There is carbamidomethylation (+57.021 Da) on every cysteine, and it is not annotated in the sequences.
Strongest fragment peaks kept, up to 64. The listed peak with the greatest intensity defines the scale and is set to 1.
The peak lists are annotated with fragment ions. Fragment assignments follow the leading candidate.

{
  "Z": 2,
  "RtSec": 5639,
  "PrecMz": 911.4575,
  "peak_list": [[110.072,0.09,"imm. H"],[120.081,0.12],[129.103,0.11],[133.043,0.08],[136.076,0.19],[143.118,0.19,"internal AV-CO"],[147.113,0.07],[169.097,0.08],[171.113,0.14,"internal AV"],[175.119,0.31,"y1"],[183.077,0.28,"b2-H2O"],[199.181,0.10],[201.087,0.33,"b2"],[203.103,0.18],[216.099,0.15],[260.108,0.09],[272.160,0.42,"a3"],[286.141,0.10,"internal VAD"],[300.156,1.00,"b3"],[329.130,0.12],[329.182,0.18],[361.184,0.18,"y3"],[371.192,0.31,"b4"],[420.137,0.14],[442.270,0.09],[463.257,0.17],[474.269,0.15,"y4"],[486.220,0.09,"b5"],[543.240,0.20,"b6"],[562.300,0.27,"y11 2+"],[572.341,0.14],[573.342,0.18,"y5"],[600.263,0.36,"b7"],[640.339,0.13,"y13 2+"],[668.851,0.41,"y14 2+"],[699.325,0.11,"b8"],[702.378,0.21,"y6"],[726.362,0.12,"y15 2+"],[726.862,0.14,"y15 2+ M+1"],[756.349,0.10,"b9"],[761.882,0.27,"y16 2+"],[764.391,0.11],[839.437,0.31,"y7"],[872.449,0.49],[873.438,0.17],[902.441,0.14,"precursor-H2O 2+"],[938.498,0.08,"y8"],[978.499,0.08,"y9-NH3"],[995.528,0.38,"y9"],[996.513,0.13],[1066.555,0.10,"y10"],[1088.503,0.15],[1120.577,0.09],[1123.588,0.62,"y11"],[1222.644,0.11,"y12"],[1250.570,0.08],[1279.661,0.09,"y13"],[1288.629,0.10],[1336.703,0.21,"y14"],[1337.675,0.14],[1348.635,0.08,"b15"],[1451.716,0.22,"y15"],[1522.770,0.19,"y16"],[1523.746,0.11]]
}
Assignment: (+42.01)-SAVADGGVGAGVHEVLGER
Confidence: 0.99
Modified residues: acetylation on the N-terminus
Calculated mass: 1820.9017 Da
Bonds covered: 16 of 18
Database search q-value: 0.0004
Source protein: ABC transporter domain-containing protein (AXG93_4201s1400, A0A176WB83)
Protein positions: 2-20
Taxon: Marchantia polymorpha
Neutral mass: 1820.900 Da

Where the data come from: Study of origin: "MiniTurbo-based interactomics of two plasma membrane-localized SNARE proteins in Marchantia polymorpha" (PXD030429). Sample: Marchantia polymorpha. Proteins were proteolysed with trypsin. The instrument was Q Exactive, and the fragmentation method was HCD.